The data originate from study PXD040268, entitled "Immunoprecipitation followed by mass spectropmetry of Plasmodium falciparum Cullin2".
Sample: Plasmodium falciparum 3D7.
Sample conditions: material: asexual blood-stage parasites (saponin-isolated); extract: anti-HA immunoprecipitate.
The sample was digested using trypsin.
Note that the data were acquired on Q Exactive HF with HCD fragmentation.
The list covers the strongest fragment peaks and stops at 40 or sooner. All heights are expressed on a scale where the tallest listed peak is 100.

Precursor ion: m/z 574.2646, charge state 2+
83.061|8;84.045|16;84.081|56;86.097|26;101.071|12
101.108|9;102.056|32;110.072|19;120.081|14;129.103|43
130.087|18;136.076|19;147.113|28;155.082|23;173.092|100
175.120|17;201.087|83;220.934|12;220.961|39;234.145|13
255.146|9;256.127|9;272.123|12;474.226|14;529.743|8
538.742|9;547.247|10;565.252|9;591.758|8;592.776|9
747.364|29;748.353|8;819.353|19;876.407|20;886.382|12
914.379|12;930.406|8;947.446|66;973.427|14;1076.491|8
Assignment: unknown
Precursor neutral mass: 1146.515 Da